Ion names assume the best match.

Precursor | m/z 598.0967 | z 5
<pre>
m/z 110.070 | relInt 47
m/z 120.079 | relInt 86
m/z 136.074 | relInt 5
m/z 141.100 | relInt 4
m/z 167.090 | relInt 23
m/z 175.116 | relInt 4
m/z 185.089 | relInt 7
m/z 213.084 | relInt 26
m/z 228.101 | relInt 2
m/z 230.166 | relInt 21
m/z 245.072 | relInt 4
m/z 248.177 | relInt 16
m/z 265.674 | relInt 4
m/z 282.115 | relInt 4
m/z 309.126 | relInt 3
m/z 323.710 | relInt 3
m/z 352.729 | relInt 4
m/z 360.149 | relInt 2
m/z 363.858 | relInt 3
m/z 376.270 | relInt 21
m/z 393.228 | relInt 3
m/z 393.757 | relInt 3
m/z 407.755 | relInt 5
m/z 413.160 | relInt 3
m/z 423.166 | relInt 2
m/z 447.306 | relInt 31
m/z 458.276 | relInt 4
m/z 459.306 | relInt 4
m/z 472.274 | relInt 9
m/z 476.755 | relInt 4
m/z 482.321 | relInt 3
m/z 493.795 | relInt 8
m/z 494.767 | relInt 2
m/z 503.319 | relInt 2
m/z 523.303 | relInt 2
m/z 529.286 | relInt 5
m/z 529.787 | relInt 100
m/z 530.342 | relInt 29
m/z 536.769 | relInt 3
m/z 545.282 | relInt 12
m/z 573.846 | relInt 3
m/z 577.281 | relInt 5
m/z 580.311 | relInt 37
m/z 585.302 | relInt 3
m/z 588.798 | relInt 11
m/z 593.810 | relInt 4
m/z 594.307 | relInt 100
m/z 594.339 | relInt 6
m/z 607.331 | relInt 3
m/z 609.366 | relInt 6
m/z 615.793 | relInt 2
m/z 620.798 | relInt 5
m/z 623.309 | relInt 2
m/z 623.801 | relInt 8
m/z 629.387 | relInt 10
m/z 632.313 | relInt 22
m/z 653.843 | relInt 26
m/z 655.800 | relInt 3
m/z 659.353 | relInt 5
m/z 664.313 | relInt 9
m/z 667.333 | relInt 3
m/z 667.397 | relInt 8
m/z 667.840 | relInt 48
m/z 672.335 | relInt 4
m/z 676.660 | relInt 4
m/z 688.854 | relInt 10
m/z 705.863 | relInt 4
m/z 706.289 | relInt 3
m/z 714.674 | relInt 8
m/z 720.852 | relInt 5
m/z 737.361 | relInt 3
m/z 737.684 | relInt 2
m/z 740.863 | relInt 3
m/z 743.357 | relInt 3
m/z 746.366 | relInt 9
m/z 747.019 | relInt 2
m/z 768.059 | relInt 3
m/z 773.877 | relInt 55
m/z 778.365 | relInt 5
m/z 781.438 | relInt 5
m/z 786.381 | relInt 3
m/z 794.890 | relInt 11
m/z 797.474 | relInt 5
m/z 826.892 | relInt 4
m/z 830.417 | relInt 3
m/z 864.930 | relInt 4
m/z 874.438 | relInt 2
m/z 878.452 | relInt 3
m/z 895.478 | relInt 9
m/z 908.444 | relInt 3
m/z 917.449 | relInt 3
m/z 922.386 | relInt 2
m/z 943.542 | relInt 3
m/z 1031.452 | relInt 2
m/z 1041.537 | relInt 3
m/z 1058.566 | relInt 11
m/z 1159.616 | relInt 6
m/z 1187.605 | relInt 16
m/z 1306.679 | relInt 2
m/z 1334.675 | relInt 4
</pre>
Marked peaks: 376.270: y1 +K[TMT6plex], 447.306: y2 +A, 594.339: y3 +M[Oxidation], 577.281: y7^2, 620.798: y8^2 +S, 664.313: y9^2 +S, 720.852: y10^2 +L, 778.365: y11^2 +D, 826.892: y12^2 +P, 323.710: b3^2 +[TMT6plex]-LRF, 407.755: b5^2 +PA, 943.542: b6 +E, 472.274: b6^2, 1058.566: b7 +D, 529.787: b7^2, 1187.605: b8 +E, 594.307: b8^2, 1334.675: b9 +F, 667.840: b9^2, 773.877: b11^2 +PD, 830.417: b12^2 +L, 917.449: b14^2 +SS, 530.342: y3-CH4SO, 545.282: y7-CH4SO^2, 588.798: y8-CH4SO^2, 632.313: y9-CH4SO^2, 655.800: y9-NH3^2, 688.854: y10-CH4SO^2, 746.366: y11-CH4SO^2, 794.890: y12-CH4SO^2, 482.321: b2-NH3, 629.387: b3-NH3, 797.474: b5-NH3, 1041.537: b7-NH3, 585.302: b8-H2O^2, 864.930: b13-H2O^2, 908.444: b14-H2O^2, 1159.616: a8, 1306.679: a9, 185.089: internal PD-CO, 213.084: internal PD, 245.072: internal ED, 309.126: internal NH[Carbamidomethyl], 360.149: internal FPD, 413.160: internal PAED, 423.166: internal NNH[Carbamidomethyl], 110.070: immonium H, 120.079: immonium F, 230.166: intact tag
Candidates, best first:
- [TMT6plex]-LRFPAEDEFPDLSSHNNH[Carbamidomethyl]M[Oxidation]AK[TMT6plex] | 0.45
- [TMT6plex]-LRFPAEDEFPDLSSH[Carbamidomethyl]NNHM[Oxidation]AK[TMT6plex] | 0.45
These differ only in where the modification sits.
From protein: Creatine kinase B-type (Ckb, Q04447) | Protein positions: 12-32 | Organism: Mus musculus | Observed mass: 2985.447 Da

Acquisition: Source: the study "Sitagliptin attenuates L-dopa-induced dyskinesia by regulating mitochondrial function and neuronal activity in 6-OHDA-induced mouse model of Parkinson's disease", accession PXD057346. Organism(s): Mus musculus. Experimental condition: run type: fraction series; material: striatum; mixed conditions: vehicle + L-dopa and sitagliptin + L-dopa; fraction: fraction 03. Proteins were subjected to digestion with trypsin. Fragmentation: HCD; instrument: Orbitrap Exploris 240.